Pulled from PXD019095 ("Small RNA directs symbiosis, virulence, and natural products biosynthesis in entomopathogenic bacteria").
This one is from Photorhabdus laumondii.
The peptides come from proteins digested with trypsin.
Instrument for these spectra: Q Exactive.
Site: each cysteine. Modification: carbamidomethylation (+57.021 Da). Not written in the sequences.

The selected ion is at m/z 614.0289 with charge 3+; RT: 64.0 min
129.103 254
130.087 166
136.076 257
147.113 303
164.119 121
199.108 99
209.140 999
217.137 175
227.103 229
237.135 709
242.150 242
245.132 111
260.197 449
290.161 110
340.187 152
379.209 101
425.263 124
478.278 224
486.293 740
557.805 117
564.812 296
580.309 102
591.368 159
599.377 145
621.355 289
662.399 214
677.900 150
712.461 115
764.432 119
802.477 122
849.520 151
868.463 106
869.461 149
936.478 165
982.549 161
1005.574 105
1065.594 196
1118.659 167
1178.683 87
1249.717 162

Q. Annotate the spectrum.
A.
129.103,y1-18
130.087,y1-17
147.113,y1
199.108,internal-PE-28
209.140,a2
227.103,internal-PE
237.135,b2
242.150,internal-VAA
260.197,y2
290.161,b3-18
340.187,internal-IPE
379.209,b4
425.263,y7^2
478.278,b5
486.293,y4
564.812,b11^2
591.368,b6
599.377,y5
621.355,b12^2
662.399,b7
677.900,b13^2
712.461,y6
802.477,y15^2
849.520,y7
1065.594,y9
1178.683,y10
1249.717,y11

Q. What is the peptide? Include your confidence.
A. HVAAVIALSEHLIPELK
How sure: confident, 99%

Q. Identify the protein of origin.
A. Fumarate hydratase class II (fumC, Q7N4H8), residues 149 to 165.

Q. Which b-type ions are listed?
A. b2, b4, b5, b6, b7, b11, b12 and b13.

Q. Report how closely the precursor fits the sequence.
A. A theoretical m/z of 614.0279 puts the error at +1.7 ppm.